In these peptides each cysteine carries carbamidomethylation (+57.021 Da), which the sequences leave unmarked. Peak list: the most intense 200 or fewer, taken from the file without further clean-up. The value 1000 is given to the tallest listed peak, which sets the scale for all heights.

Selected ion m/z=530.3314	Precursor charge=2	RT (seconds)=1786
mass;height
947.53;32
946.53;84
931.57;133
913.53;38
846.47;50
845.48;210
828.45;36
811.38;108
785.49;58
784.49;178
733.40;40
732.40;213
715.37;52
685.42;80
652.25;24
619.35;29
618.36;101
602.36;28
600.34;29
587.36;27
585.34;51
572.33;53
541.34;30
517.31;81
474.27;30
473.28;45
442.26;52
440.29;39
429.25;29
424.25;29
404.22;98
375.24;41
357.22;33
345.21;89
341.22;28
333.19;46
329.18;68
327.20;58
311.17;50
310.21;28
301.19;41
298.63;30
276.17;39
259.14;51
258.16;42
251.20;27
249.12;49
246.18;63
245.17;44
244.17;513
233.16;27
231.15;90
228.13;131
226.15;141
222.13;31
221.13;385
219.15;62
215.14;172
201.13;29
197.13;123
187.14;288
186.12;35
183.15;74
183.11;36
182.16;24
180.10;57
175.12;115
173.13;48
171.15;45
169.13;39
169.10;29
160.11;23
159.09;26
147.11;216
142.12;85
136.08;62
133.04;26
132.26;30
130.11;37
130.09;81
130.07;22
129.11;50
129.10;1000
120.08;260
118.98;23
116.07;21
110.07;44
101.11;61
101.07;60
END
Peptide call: KFVLNLTPK - 99%
Chemical formula: C51H86N12O12; Calculated mass: 1058.6488 Da; Intensity explained: 47%; Cleavages seen: 8 of 8; Source protein: Vascular cell adhesion protein 1 isoform X1 (LOC106598299, A0A1S3QXK6); Location: 49-57; Taxon: Salmo salar; Neutral mass: 1058.648 Da; Cleavage: one end was not made by the enzyme
Ions assigned:
mz,ion
101.11,a1
120.08,imm. F
129.10,y1-H2O
130.09,y1-NH3
147.11,y1
226.15,y2-H2O
244.17,y2
245.17,y2 iso1
258.16,b2-H2O
259.14,b2-NH3
276.17,b2
311.17,internal-NLT-H2O
327.20,y3-H2O
329.18,internal-NLT
341.22,internal-LNL
345.21,y3
357.22,b3-H2O
375.24,b3
440.29,y4-H2O
442.26,internal-LNLT
474.27,internal-FVLN
572.33,y5
585.34,b5-NH3
602.36,b5
685.42,y6
784.49,y7
785.49,y7 iso1
913.53,b8
931.57,y8

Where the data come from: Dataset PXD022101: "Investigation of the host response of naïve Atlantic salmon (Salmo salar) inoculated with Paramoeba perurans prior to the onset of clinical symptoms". Source species: Salmo salar. Experimental condition: material: blood serum. The protein sample was treated with trypsin for digestion. Fragmentation by HCD; spectra measured on Q Exactive.